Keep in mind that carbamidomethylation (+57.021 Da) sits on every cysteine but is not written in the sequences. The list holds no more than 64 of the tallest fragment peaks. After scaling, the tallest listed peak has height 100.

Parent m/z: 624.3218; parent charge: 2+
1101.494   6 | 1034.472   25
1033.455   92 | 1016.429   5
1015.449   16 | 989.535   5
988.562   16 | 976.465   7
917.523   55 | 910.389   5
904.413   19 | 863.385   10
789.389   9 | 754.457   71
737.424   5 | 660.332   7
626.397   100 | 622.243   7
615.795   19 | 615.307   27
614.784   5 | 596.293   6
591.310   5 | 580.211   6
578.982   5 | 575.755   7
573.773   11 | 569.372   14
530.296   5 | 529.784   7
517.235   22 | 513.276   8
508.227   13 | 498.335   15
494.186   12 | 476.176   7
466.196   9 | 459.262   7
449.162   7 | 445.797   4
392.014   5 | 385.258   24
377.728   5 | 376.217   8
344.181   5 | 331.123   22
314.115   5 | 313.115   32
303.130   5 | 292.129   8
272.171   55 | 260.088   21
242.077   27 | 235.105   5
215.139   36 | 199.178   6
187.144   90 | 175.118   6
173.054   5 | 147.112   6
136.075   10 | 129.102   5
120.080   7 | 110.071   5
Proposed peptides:
- DGSAYQGALLPR, 99%
Theoretical neutral mass: 1246.6306 Da
Precursor error: -1.2 ppm
Backbone bonds with an ion: 10 of 11
Observed mass: 1246.629 Da
Residues the ladder does not order: D1-G2
Fragment assignments: {"175.118": "y1", "272.171": "y2", "385.258": "y3", "498.335": "y4", "569.372": "y5", "626.397": "y6", "754.457": "y7", "377.728": "y7^2", "917.523": "y8", "459.262": "y8^2", "988.562": "y9", "173.054": "b2", "260.088": "b3", "331.123": "b4", "494.186": "b5", "622.243": "b6", "863.385": "b9", "976.465": "b10", "737.424": "y7-17", "529.784": "y10-17^2", "242.077": "b3-18", "313.115": "b4-18", "476.176": "b5-18", "303.130": "a4", "615.307": "precursor-18^2", "235.105": "int. AY", "292.129": "int. YQ", "136.075": "imm(Y)"}

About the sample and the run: Experimental condition: run type: standard. Fragmentation: HCD. Material: synthetic peptides.